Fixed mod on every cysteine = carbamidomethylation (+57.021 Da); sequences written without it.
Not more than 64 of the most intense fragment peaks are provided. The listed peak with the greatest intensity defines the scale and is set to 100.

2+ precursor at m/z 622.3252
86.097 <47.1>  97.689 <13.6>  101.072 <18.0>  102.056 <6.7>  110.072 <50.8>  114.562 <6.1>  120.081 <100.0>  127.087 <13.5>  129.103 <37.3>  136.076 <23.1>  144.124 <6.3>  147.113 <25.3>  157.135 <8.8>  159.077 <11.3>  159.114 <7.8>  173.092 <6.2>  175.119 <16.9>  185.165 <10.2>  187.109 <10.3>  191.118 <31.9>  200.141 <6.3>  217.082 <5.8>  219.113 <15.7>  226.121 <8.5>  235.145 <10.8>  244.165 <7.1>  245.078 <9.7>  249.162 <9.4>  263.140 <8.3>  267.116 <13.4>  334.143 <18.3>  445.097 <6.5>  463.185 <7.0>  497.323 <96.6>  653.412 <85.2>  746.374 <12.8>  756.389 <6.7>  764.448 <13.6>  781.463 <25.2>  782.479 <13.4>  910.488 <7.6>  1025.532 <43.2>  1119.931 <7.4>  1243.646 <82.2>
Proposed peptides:
- FADEQGVPRPK (99%)
Theoretical neutral mass: 1242.6357 Da
Share of listed intensity explained: 65%
Backbone bonds with an ion: 7 of 10
Annotation:
86.097 <47.1> [?]  97.689 <13.6> [?]  101.072 <18.0> [imm Q]  102.056 <6.7> [imm E]  110.072 <50.8> [?]  114.562 <6.1> [?]  120.081 <100.0> [imm F]  127.087 <13.5> [?]  129.103 <37.3> [y1-H2O]  136.076 <23.1> [?]  144.124 <6.3> [?]  147.113 <25.3> [y1]  157.135 <8.8> [?]  159.077 <11.3> [?]  159.114 <7.8> [?]  173.092 <6.2> [?]  175.119 <16.9> [?]  185.165 <10.2> [?]  187.109 <10.3> [?]  191.118 <31.9> [a2]  200.141 <6.3> [?]  217.082 <5.8> [int. DE-CO]  219.113 <15.7> [b2]  226.121 <8.5> [?]  235.145 <10.8> [?]  244.165 <7.1> [y2]  245.078 <9.7> [int. DE]  249.162 <9.4> [?]  263.140 <8.3> [?]  267.116 <13.4> [?]  334.143 <18.3> [b3]  445.097 <6.5> [?]  463.185 <7.0> [b4]  497.323 <96.6> [y4]  653.412 <85.2> [y6]  746.374 <12.8> [?]  756.389 <6.7> [?]  764.448 <13.6> [y7-NH3]  781.463 <25.2> [y7]  782.479 <13.4> [?]  910.488 <7.6> [?]  1025.532 <43.2> [y9]  1119.931 <7.4> [?]  1243.646 <82.2> [p]

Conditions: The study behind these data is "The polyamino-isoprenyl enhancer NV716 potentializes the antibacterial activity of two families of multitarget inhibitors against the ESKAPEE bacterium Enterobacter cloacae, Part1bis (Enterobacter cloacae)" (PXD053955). In terms of species, the sample is from Enterobacter cloacae. The study tests whether the membrane-permeabilizing enhancer NV716 lets oxadiazolone (OX) and cyclipostin/cyclophostin (CyC) inhibitors act on Enterobacter cloacae. It identifies their protein targets by click-chemistry activity-based protein profiling. Cultures were treated with alkyne probes iBPyneOX or CyC32yne plus NV716, or DMSO plus NV716 as the control. Biotin-clicked proteins were enriched on streptavidin and compared by label-free quantification. Digestion was done with trypsin. The instrument was Q Exactive Plus. Processing: isotope clusters collapsed and converted to charge 1; other peaks left as measured.